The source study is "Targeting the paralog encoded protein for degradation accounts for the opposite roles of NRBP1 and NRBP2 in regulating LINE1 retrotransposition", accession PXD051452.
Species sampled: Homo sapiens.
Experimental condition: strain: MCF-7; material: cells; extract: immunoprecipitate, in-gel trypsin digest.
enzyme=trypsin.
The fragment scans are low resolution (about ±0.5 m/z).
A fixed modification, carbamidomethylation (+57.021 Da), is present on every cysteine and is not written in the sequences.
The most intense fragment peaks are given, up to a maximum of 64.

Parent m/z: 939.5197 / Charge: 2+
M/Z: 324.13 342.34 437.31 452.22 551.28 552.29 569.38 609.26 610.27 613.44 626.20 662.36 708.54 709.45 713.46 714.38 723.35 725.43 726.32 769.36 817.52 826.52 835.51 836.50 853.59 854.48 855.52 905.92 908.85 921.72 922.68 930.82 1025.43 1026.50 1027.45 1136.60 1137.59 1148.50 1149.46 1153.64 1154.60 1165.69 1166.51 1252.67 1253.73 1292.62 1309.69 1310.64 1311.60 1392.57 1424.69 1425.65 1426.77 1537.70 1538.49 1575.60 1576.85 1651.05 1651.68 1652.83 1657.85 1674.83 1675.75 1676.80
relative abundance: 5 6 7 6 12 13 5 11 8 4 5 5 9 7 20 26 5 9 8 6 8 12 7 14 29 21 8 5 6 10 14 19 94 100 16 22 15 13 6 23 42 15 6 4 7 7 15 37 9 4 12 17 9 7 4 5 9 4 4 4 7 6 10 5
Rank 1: K(me)TPLALAGSPTPKNPEDK
P(correct): 0.35
Runners-up: other (confidence 0.65)
Fragment ions: 324.13 is b3-NH3, 437.31 is b4-NH3, 769.36 is y15 2+, 835.51 is b9-H2O, 836.50 is b9-NH3, 853.59 is b9, 1025.43 is y9, 1148.50 is b12, 1149.46 is b12 M+1, 1424.69 is y14, 1537.70 is y15